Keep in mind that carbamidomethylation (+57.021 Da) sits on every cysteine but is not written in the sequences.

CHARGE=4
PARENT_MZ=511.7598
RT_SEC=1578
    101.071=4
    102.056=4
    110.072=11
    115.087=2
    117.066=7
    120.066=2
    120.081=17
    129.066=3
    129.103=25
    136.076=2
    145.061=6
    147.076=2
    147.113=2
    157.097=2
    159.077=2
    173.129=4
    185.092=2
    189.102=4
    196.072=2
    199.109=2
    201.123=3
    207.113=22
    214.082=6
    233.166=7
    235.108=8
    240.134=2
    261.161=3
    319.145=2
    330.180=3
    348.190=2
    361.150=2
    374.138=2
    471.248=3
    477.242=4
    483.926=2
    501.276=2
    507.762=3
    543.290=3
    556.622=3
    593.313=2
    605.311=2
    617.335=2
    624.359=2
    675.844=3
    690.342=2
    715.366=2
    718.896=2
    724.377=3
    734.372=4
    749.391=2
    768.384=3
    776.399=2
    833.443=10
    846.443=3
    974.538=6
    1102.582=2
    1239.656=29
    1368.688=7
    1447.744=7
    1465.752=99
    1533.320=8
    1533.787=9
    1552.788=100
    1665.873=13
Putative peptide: GSSFLSPEHQKAQQRKES, confident
Modifications: none
Formula: C86H138N28O30
Bond coverage: 8 of 17
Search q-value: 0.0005
Protein match: Appetite-regulating hormone (Ghrl, Q9EQX0)
Precursor neutral mass: 2043.010 Da
Peak assignments: y13 = 1552.788; y12 = 1465.752; y10 = 1239.656; internal SF-28 = 207.113; F immonium = 120.081; y14 = 1665.873; H immonium = 110.072; y14^2+ = 833.443; internal SF = 235.108; y12-18 = 1447.744; y11 = 1368.688; a2 = 117.066; internal FL-28 = 233.166; b3-18 = 214.082; b2 = 145.061; y8 = 974.538; internal LS-28 = 173.129; E immonium = 102.056; Q immonium = 101.071; internal LS = 201.123; internal SFL-18 = 330.180; internal FL = 261.161; y7 = 846.443; y12-18^2+ = 724.377; y9-17^2+ = 543.290; y11-18^2+ = 675.844; y13-17^2+ = 768.384; b13-18^2+ = 690.342; internal SFL = 348.190; internal SP = 185.092; internal SP-28 = 157.097; y4-18 = 501.276; b4-18 = 361.150

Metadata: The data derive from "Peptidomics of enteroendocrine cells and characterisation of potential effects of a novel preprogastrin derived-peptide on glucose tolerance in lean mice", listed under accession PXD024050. The sample was obtained from Mus musculus. Keep in mind that nobody digested this sample with a protease before measuring it. Spectra were acquired on Q Exactive.